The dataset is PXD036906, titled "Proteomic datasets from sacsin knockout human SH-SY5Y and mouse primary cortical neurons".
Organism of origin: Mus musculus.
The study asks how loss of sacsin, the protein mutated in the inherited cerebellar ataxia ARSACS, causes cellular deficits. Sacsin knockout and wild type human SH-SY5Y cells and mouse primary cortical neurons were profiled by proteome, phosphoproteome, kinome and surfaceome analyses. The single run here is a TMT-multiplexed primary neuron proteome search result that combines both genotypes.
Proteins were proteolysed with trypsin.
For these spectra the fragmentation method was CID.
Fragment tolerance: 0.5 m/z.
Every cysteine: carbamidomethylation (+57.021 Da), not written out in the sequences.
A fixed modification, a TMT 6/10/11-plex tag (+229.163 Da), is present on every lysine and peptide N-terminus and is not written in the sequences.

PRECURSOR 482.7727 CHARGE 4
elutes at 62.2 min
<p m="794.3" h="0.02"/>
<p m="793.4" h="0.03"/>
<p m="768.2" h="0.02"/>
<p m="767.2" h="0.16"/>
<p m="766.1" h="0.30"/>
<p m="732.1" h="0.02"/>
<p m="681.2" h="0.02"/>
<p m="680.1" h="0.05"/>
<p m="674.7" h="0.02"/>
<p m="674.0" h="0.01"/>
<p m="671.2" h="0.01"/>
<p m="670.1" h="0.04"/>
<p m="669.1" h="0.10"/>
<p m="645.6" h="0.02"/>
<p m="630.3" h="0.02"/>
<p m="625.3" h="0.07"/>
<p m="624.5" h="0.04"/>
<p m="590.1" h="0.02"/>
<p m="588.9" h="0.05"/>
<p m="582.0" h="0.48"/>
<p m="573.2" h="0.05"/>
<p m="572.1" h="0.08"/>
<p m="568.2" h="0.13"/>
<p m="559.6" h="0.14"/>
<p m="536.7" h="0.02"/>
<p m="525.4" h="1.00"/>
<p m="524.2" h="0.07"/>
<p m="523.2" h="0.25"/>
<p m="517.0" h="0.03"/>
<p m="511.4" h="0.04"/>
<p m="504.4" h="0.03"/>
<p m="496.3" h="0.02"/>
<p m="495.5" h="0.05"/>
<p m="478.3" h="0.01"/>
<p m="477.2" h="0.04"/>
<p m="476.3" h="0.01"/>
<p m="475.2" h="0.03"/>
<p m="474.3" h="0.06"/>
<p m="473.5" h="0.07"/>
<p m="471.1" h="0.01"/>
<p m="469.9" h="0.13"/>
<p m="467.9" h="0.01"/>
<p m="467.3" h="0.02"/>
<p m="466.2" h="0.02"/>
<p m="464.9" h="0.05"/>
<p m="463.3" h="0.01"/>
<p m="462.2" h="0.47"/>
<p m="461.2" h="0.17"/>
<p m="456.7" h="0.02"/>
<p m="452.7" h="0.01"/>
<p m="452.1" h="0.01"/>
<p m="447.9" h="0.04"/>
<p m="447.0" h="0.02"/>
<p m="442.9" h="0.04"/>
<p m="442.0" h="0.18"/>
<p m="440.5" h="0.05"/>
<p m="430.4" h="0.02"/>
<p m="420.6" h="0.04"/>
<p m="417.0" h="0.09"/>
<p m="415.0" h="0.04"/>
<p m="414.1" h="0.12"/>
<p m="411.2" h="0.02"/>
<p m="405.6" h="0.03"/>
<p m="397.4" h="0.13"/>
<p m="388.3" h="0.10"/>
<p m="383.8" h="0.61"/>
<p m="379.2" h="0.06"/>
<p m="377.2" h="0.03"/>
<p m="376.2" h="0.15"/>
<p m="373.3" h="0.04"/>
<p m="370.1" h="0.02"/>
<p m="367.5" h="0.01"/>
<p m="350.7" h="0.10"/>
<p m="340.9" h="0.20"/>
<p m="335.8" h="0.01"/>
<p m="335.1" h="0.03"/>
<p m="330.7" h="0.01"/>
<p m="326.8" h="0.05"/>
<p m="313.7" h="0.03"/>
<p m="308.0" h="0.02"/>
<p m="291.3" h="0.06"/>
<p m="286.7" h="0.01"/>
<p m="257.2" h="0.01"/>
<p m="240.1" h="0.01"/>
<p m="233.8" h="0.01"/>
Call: VHDVIQQLPPPHYR
P(correct): 99%
Lower-ranked matches: -
Modified residues: only the fixed ones
Elemental formula: C86[13C]4H139N24[15N]O22
Calculated monoisotopic mass: 1927.0631 Da
Explained intensity: 52%
Measured neutral mass: 1927.062 Da
Residues whose order the peaks leave open: V1-H2, D3-V4, P11-R14
Fragment assignments: 572.1 [y4+]; 669.1 [y5+]; 766.1 [y6+]; 383.8 [y6++]; 568.2 [y9++]; 417.0 [y10+++]; 466.2 [b2+]; 680.1 [b4+]; 340.9 [b4++]; 793.4 [b5+]; 397.4 [b5++]; 461.2 [b6++]; 525.4 [b7++]; 582.0 [b8++]; 670.1 [y5+ 13C]; 681.2 [b4+ 13C]; 767.2 [y6+ 13C]; 794.3 [b5+ 13C]